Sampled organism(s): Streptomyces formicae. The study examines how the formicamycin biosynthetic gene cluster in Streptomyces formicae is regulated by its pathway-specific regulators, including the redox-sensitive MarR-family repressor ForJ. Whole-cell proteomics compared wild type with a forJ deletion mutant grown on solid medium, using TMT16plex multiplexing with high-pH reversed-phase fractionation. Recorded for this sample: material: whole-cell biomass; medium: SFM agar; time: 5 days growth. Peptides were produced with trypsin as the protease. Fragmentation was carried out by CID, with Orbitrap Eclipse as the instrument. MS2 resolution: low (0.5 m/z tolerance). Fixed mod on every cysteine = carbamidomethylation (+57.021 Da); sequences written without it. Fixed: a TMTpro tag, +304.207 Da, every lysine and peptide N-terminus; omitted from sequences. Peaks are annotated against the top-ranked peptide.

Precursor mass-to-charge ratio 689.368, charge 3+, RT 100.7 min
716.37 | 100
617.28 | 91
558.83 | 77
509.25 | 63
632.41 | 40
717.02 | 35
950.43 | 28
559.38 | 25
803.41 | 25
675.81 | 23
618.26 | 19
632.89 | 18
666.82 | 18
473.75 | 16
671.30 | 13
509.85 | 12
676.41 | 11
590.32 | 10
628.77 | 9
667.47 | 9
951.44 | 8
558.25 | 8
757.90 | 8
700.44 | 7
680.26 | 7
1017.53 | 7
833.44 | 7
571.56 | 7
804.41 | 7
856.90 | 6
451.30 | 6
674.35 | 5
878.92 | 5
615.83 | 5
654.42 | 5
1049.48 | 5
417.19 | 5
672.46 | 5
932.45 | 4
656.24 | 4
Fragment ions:
m/z 617.28: y5
m/z 716.37: y6
m/z 803.41: y7
m/z 950.43: y8
m/z 1049.48: y9
m/z 833.44: b5
m/z 473.75: b6²⁺
m/z 1017.53: b7
m/z 509.25: b7²⁺
m/z 558.83: b8²⁺
m/z 632.41: b9²⁺
m/z 675.81: b10²⁺
m/z 932.45: y8-H2O
m/z 666.82: y12²⁺ or b10-H2O²⁺
m/z 618.26: y5 13C
m/z 804.41: y7 13C
m/z 951.44: y8 13C
Top hit: EGGWVLAVFSVPESER (0.90)
Modifications: only the fixed ones; Elemental formula: C88[13C]7H145N21[15N]2O28; Calculated mass: 2065.0805 Da; Intensity explained: 71%; From protein: Putative membrane protein (KY5_6123c, A0A291QHF5); Taxon: Streptomyces formicae; Neutral mass: 2065.082 Da